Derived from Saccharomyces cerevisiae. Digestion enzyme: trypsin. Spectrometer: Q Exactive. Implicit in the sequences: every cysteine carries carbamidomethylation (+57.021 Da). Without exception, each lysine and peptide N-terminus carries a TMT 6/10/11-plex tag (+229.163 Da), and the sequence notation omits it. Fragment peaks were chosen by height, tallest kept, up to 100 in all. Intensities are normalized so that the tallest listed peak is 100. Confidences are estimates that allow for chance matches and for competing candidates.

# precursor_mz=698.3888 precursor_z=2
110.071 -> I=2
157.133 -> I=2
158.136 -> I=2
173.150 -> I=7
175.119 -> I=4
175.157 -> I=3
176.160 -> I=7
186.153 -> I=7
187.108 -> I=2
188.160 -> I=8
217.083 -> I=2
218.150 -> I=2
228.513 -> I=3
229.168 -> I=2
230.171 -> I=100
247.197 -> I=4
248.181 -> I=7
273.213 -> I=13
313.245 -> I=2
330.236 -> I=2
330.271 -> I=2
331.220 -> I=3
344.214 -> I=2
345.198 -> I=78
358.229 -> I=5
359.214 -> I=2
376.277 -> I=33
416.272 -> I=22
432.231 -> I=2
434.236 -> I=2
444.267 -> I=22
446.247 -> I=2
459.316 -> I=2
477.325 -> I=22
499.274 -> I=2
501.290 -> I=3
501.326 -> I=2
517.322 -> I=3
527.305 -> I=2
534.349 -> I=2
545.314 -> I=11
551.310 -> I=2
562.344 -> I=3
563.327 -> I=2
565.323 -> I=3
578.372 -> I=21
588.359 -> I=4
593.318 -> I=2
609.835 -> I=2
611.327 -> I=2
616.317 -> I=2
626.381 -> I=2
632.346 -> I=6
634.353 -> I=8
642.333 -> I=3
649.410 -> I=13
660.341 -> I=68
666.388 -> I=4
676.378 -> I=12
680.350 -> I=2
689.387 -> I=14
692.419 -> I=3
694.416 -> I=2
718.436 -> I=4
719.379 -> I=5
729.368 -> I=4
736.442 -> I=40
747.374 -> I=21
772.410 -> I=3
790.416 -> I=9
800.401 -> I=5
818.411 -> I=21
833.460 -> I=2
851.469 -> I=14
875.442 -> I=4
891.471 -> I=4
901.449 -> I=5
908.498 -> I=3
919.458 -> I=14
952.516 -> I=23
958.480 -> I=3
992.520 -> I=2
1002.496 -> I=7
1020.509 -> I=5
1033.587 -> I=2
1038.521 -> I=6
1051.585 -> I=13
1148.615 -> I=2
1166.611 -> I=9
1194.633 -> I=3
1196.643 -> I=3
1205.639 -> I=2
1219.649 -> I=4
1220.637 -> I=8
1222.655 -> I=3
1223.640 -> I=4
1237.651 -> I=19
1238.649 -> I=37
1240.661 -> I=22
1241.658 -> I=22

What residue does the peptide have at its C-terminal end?
It is lysine (K).

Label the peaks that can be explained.
mz,ion
230.171,whole tag
345.198,b1
660.341,b4
736.442,y5
376.277,y1
952.516,y7
477.325,y2
416.272,a2
444.267,b2
818.411,b6
578.372,y3
747.374,b5
919.458,b7
851.469,y6
689.387,p-H2O^2
1051.585,y8
649.410,y4
545.314,b3
790.416,a6
1002.496,b8-H2O
632.346,a4
901.449,b7-H2O
800.401,b6-H2O
1020.509,b8
719.379,a5
718.436,y5-H2O
729.368,b5-H2O
517.322,a3
642.333,b4-H2O
833.460,y6-H2O
459.316,y2-H2O
527.305,b3-H2O
217.083,int TD

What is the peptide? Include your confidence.
DVTDSATTK (99%)

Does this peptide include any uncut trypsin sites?
Zero.

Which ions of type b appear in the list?
b1, b2, b3, b4, b5, b6, b7 and b8.

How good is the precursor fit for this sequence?
The m/z calculates to 698.3902, so the error is -2.0 ppm.

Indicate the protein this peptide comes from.
Suppressor protein STM1 (STM1, P39015), residues 75 to 83.